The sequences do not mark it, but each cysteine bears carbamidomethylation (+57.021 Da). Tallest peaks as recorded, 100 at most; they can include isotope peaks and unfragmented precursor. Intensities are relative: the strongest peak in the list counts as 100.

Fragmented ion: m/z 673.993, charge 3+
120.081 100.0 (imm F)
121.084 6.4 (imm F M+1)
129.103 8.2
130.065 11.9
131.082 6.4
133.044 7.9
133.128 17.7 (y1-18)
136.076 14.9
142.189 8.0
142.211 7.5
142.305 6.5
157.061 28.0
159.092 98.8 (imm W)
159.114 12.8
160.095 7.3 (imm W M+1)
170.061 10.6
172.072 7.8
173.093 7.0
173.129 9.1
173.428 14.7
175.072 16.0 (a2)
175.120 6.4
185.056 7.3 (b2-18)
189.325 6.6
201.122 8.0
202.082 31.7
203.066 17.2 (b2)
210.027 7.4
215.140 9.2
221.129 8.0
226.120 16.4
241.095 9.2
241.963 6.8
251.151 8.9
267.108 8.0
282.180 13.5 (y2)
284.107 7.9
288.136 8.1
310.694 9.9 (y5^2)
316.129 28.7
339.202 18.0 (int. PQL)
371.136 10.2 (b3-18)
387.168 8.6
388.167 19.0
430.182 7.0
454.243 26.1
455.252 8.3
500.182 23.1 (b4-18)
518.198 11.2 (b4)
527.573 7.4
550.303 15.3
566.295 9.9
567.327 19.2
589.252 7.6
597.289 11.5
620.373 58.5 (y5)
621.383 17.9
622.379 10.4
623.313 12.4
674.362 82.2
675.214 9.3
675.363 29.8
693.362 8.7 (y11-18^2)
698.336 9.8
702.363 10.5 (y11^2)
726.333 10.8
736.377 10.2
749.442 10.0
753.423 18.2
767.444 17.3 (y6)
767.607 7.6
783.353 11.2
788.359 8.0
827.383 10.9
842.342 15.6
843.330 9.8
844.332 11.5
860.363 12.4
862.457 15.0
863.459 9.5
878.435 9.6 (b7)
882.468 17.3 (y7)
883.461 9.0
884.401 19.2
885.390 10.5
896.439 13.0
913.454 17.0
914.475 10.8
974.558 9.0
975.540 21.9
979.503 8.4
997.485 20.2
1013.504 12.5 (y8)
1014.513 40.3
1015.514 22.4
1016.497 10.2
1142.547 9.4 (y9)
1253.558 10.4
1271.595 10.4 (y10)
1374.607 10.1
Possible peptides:
1) SDWEVK(+4.03)EEMDFPQLMK(+4.03)	very strong, 99%
Share of listed intensity explained: 33% | Bonds covered: 10 of 15 | Protein match: Eukaryotic translation initiation factor 3 subunit D (EIF3D, O15371) | Measured neutral mass: 2018.957 Da | Residues the ladder does not order: S1-D2, W3-E4, P12-L14, M15-K16

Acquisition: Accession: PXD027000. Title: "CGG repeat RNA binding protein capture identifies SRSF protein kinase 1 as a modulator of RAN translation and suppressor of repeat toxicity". Sample species: Homo sapiens. The study captures proteins bound to CGG repeat RNA inside cells to find regulators of repeat-associated non-AUG (RAN) translation in FXTAS. HEK293T cells were SILAC-labelled, with light cells expressing a PP7-tagged AUG-nLuc control RNA, medium cells a CGG100 repeat RNA and heavy cells a GGGGCC70 repeat RNA. Tagged RNAs were pulled down via FLAG-tagged PP7 coat protein under basal conditions or after thapsigargin-induced stress, in two independent experiments. Conditions of this sample: strain: HEK293T; material: cells; extract: FLAG pull-down of PP7-tagged RNA. Digestion enzyme: trypsin. Fragmentation by HCD; spectra measured on Orbitrap Fusion.